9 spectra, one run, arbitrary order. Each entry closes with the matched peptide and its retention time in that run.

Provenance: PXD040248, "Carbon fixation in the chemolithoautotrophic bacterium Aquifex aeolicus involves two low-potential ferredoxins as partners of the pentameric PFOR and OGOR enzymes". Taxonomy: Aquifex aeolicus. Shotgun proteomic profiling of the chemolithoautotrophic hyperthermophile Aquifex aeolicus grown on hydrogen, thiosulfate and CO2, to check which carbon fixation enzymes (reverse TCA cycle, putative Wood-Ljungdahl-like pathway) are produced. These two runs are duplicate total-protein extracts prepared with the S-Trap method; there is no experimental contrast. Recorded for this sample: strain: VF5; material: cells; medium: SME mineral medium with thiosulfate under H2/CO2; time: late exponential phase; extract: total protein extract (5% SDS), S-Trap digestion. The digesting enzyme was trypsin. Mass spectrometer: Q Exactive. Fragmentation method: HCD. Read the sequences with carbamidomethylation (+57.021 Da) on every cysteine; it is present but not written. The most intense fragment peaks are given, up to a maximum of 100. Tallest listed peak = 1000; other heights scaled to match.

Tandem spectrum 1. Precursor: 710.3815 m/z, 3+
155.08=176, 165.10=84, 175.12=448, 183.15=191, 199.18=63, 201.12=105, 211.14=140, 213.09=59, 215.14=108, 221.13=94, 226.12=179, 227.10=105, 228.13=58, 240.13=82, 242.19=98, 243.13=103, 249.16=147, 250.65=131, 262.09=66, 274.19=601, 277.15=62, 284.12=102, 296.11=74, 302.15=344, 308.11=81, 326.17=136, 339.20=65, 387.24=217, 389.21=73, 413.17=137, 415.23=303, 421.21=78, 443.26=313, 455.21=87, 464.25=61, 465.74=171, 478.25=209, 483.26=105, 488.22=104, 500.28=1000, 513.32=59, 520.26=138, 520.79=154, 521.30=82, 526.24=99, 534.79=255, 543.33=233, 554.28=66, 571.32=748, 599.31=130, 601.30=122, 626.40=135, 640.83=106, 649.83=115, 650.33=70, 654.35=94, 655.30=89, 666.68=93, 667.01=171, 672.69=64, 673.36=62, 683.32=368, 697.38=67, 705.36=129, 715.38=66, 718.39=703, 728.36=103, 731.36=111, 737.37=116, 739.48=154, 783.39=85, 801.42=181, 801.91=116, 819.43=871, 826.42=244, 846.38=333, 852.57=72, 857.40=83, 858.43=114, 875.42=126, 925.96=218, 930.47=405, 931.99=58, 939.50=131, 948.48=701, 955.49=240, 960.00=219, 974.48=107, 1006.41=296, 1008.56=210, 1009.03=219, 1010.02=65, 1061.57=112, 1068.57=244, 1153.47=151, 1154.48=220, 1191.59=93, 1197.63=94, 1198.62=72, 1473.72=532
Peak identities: 155.08 is PG internal; 175.12 is y1; 183.15 is a2; 211.14 is b2; 215.14 is EI-CO internal; 242.19 is LK internal; 243.13 is EI internal; 250.65 is y4++; 284.12 is PGE internal; 302.15 is PGF internal; 326.17 is PLD internal; 387.24 is a4; 413.17 is PGEE internal; 415.23 is b4; 465.74 is y8-H2O++; 483.26 is y4-NH3; 500.28 is y4; 534.79 is b10++; 543.33 is PGFLK internal; 571.32 is y5; 672.69 is y18+++; 718.39 is y6; 728.36 is y13-H2O++; 737.37 is y13++; 819.43 is y7; 930.47 is y8-H2O; 948.48 is y8; 960.00 is y17++; 1061.57 is y9; 1068.57 is b10; 1473.72 is y13
Best hit: IPGFLKPGEEIETFAPLDR
Reliability: 0.99
RT: 132.9 min

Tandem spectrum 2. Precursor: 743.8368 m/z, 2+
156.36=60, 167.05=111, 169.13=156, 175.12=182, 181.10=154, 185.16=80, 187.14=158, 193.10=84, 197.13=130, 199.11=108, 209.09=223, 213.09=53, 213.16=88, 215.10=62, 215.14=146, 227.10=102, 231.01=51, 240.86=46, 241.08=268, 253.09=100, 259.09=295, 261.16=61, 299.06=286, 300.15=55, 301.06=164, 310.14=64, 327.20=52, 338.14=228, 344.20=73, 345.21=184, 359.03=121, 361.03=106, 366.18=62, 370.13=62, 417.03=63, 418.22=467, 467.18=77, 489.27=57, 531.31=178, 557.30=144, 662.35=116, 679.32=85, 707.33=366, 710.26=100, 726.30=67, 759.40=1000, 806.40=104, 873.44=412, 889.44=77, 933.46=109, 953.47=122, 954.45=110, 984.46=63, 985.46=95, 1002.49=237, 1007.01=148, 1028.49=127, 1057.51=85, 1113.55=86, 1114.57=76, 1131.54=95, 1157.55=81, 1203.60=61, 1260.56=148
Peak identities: 175.12 is y1; 199.11 is a2; 209.09 is b2-H2O; 227.10 is b2; 241.08 is EE-H2O internal; 259.09 is EE internal; 338.14 is b3-H2O; 418.22 is y3; 467.18 is b4-H2O; 531.31 is y4; 662.35 is y5; 679.32 is y11++; 710.26 is b6-H2O; 759.40 is y6; 873.44 is y7; 984.46 is y8-H2O; 985.46 is y8-NH3; 1002.49 is y8; 1131.54 is y9; 1260.56 is y10
Best hit: EPEEENPMLGWR
Reliability: 0.99
RT: 106.2 min

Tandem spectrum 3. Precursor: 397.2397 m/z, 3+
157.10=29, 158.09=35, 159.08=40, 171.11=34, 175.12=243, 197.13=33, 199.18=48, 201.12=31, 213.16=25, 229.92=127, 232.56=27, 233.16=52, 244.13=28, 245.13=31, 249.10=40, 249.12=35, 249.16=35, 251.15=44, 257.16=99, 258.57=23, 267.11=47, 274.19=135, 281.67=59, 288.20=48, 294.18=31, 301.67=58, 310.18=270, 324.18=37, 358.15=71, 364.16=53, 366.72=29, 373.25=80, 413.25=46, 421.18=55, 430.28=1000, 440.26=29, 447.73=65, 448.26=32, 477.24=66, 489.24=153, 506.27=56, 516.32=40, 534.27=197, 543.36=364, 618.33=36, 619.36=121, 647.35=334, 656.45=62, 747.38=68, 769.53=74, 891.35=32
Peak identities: 157.10 is GV internal; 158.09 is y1-NH3; 171.11 is IG internal; 175.12 is y1; 249.10 is EH-H2O internal; 251.15 is HL internal; 257.16 is y2-NH3; 267.11 is EH internal; 274.19 is y2; 324.18 is b6++; 364.16 is PEH internal; 373.25 is y3; 413.25 is y4-NH3; 421.18 is b4; 430.28 is y4; 506.27 is a5; 534.27 is b5; 543.36 is y5; 619.36 is a6; 647.35 is b6; 656.45 is y6; 769.53 is y7
Best hit: GPEHLLIGVVR
Reliability: 0.99
RT: 95.0 min

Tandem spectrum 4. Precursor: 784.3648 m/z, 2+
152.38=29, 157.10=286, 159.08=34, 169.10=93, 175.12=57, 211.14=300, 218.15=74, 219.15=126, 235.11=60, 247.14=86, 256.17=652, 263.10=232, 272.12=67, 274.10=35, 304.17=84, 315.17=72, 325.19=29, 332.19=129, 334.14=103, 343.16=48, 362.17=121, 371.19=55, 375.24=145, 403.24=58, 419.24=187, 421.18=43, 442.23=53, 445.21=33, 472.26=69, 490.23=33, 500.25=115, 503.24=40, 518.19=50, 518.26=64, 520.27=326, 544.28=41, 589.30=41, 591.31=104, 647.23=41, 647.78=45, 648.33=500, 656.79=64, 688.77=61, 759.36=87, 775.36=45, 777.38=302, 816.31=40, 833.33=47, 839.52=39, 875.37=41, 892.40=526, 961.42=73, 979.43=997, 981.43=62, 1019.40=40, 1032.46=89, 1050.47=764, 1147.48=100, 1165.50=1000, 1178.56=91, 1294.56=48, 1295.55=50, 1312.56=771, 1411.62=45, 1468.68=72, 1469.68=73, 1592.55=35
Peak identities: 157.10 is b2; 159.08 is AS internal; 218.15 is y2; 219.15 is VF-CO internal; 235.11 is FD-CO internal; 247.14 is VF internal; 256.17 is b3; 263.10 is FD internal; 274.10 is DAS internal; 304.17 is GVF internal; 315.17 is y3-NH3; 332.19 is y3; 334.14 is FDA internal; 362.17 is VFD internal; 375.24 is a4; 403.24 is b4; 500.25 is b5-H2O; 503.24 is y5-NH3; 518.26 is b5; 520.27 is y5; 589.30 is b6; 591.31 is y6; 647.78 is y13-H2O++; 648.33 is y7; 656.79 is y13++; 759.36 is y8-H2O; 775.36 is precursor-H2O++; 777.38 is y8; 875.37 is y9-NH3; 892.40 is y9; 961.42 is y10-H2O; 979.43 is y10; 1032.46 is y11-H2O; 1050.47 is y11; 1147.48 is y12-H2O; 1165.50 is y12; 1294.56 is y13-H2O; 1295.55 is y13-NH3; 1312.56 is y13
Best hit: VGVFDASDEGATSNAK
Reliability: 0.99
RT: 71.2 min

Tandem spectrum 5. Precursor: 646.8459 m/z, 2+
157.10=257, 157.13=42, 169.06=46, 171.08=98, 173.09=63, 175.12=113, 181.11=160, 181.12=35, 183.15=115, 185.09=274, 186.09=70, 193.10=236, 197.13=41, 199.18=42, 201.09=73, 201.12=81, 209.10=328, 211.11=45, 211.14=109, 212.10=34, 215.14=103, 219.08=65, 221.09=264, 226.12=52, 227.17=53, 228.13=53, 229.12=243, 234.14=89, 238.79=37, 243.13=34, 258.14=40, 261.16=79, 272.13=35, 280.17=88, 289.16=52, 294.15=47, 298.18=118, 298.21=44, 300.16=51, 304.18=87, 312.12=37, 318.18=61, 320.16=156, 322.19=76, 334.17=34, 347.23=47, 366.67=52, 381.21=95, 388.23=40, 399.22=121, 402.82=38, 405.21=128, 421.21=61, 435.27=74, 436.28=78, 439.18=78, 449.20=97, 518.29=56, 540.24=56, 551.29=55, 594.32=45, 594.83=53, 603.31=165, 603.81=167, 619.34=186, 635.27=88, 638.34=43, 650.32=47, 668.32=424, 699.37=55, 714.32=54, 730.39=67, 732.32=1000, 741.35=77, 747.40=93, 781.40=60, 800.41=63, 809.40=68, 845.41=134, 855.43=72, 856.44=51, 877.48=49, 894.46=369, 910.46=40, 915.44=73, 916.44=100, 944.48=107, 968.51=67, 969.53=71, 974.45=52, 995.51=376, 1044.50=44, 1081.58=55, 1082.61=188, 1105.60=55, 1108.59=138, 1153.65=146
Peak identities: 157.10 is a2; 185.09 is b2; 258.14 is LSG internal; 261.16 is y2; 280.17 is b3-H2O; 298.18 is b3; 318.18 is y3; 381.21 is b4-H2O; 399.22 is b4; 405.21 is y4; 518.29 is y5; 594.32 is y11-H2O++; 594.83 is y11-H2O++ isotope; 619.34 is y6; 638.34 is precursor-NH3++; 730.39 is y7-NH3; 747.40 is y7; 894.46 is y8; 995.51 is y9; 1108.59 is y10
Best hit: SPLTFQTLSGNK
Reliability: 0.99
RT: 91.4 min

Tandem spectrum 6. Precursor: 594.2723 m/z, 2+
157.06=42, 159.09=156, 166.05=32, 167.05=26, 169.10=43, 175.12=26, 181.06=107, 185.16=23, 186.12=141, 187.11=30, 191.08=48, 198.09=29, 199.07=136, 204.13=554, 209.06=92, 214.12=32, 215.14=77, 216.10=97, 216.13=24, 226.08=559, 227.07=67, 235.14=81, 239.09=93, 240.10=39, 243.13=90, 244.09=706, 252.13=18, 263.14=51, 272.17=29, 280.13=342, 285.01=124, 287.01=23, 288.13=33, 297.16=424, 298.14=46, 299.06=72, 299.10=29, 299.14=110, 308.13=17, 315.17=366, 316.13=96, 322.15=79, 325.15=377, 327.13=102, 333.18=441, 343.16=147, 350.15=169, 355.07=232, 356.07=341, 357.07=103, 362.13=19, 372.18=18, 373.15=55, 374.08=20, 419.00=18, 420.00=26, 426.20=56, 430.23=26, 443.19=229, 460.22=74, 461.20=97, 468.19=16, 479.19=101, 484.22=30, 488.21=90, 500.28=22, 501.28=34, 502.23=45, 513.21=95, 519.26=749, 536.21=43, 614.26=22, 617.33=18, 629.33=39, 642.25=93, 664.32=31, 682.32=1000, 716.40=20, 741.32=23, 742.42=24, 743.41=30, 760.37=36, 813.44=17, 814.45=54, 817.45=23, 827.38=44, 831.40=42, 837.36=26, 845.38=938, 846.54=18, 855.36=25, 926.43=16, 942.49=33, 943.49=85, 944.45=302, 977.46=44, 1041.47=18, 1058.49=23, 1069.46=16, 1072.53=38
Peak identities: 159.09 is W immonium; 186.12 is y2-H2O; 187.11 is y2-NH3; 204.13 is y2; 214.12 is NV internal; 216.10 is a2; 226.08 is b2-H2O; 227.07 is b2-NH3; 235.14 is VY-CO internal; 244.09 is b2; 263.14 is VY internal; 288.13 is WE-CO internal; 299.14 is YY-CO internal; 315.17 is a3; 316.13 is WE internal; 322.15 is YW-CO internal; 325.15 is b3-H2O; 327.13 is YY internal; 333.18 is y3; 343.16 is b3; 350.15 is YW internal; 426.20 is VYY internal; 479.19 is YWE internal; 488.21 is b4-H2O; 502.23 is y4-NH3; 513.21 is YYW internal; 519.26 is y4; 536.21 is YWEG internal; 642.25 is YYWE internal; 682.32 is y5; 827.38 is y6-H2O; 837.36 is b6-H2O; 845.38 is y6; 855.36 is b6; 926.43 is y7-H2O; 944.45 is y7; 1041.47 is y8-NH3; 1058.49 is y8
Best hit: ENVYYWEGK
Reliability: 0.99
RT: 82.4 min

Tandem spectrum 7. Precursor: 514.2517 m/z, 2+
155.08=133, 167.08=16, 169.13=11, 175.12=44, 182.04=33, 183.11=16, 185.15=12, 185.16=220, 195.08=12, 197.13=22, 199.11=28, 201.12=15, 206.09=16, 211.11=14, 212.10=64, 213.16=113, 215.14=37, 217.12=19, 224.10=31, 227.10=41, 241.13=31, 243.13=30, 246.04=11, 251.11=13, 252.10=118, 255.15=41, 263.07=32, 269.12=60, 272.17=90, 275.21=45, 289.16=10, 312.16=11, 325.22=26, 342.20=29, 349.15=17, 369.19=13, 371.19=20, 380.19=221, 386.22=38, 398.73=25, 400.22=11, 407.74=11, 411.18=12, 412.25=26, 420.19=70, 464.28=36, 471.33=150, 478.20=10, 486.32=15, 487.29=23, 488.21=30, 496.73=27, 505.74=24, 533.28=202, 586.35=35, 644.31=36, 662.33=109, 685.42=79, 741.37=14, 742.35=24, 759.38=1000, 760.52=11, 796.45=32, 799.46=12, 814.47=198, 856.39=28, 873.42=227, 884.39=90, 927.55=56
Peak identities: 155.08 is b2; 175.12 is y1; 199.11 is PE-CO internal; 212.10 is PN internal; 227.10 is PE internal; 241.13 is a3; 251.11 is b3-H2O; 252.10 is b3-NH3; 255.15 is y2-NH3; 269.12 is b3; 272.17 is y2; 349.15 is b4-NH3; 369.19 is y3-NH3; 371.19 is y6-H2O++; 380.19 is y6++; 386.22 is y3; 478.20 is b5-NH3; 488.21 is NPEF internal; 505.74 is precursor-NH3++; 533.28 is y4; 644.31 is y5-H2O; 662.33 is y5; 741.37 is y6-H2O; 742.35 is y6-NH3; 759.38 is y6; 856.39 is y7-NH3; 873.42 is y7
Best hit: GPNPEFNPR
Reliability: 0.99
RT: 46.6 min

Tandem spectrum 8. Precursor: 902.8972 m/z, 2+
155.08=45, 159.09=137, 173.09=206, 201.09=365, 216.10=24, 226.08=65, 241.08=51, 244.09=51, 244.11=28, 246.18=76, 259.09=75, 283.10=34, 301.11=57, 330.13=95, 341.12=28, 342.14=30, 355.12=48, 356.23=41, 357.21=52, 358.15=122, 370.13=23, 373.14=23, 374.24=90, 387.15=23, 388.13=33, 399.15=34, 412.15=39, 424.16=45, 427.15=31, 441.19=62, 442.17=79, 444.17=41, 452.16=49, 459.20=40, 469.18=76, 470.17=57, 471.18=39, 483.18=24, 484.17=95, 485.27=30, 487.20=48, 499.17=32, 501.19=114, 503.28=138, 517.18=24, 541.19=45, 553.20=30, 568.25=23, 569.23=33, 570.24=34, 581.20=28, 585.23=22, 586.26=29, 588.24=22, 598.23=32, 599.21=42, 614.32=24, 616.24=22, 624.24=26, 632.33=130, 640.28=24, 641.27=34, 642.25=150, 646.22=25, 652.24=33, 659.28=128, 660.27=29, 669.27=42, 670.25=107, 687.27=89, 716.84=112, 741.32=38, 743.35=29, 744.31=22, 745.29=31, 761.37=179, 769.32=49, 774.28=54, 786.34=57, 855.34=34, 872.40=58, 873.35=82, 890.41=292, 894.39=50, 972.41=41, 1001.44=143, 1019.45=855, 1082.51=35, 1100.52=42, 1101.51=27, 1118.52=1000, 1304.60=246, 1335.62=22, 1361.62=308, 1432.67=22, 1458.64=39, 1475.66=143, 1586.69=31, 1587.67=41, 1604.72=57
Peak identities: 159.09 is W immonium; 173.09 is a2; 201.09 is b2; 216.10 is EN-CO internal; 226.08 is EN-H2O internal; 241.08 is EE-H2O internal; 244.09 is EN internal; 246.18 is y2; 259.09 is EE internal; 283.10 is ENG-H2O internal; 301.11 is ENG internal; 330.13 is b3; 355.12 is EEN-H2O internal; 356.23 is y3-H2O; 357.21 is y3-NH3; 358.15 is NGW internal; 370.13 is EEE-H2O internal; 373.14 is EEN internal; 374.24 is y3; 387.15 is EEQ internal; 388.13 is EEE internal; 427.15 is b4-NH3; 444.17 is b4; 483.18 is b5-H2O; 484.17 is b5-NH3; 485.27 is y4-H2O; 501.19 is b5; 503.28 is y4; 517.18 is EEEE internal; 614.32 is y5-H2O; 632.33 is y5; 659.28 is a6; 669.27 is b6-H2O; 670.25 is b6-NH3; 687.27 is b6; 743.35 is y6-H2O; 761.37 is y6; 769.32 is b7-NH3; 786.34 is b7; 872.40 is y7-H2O; 890.41 is y7; 894.39 is precursor-NH3++; 1001.44 is y8-H2O; 1019.45 is y8; 1100.52 is y9-H2O; 1118.52 is y9; 1304.60 is y10; 1361.62 is y11; 1458.64 is y12-NH3; 1475.66 is y12; 1586.69 is y13-H2O; 1587.67 is y13-NH3; 1604.72 is y13
Best hit: AEENGWVEEEEEQVK
Reliability: 0.99
RT: 95.6 min

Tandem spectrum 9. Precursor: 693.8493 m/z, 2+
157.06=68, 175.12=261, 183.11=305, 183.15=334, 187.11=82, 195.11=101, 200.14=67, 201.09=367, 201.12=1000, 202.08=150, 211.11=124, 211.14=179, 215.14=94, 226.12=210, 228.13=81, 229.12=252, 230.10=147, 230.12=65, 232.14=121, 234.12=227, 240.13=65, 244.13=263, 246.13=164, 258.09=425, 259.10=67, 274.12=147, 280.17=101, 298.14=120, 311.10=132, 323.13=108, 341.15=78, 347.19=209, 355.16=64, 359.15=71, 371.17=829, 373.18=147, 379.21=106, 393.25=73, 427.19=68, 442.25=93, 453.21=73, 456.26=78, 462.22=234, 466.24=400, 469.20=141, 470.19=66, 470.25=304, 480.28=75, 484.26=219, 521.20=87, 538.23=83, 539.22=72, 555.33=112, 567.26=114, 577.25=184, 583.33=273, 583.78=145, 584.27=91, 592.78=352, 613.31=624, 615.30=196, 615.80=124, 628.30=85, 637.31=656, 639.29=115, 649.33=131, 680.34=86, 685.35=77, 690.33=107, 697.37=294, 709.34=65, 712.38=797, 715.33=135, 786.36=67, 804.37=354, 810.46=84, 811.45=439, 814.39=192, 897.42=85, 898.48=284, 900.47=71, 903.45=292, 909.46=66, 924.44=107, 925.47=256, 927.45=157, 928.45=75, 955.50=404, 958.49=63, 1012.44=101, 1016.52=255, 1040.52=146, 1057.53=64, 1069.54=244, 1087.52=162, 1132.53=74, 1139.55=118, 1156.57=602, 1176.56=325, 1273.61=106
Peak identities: 183.15 is a2; 201.09 is y2-H2O; 211.14 is b2; 347.19 is y3; 359.15 is DDK internal; 371.17 is b3; 456.26 is a4; 462.22 is y4; 470.25 is PCLV internal; 484.26 is b4; 555.33 is a5; 577.25 is y5; 583.33 is b5; 628.30 is y11-H2O++; 637.31 is y11++; 649.33 is b11++; 680.34 is b6-NH3; 690.33 is y6; 697.37 is b6; 786.36 is y7-H2O; 804.37 is y7; 810.46 is b7; 903.45 is y8; 1016.52 is y9; 1040.52 is b9; 1176.56 is y10; 1273.61 is y11
Best hit: LPCLVNLDDKEA
Reliability: 0.99
RT: 110.3 min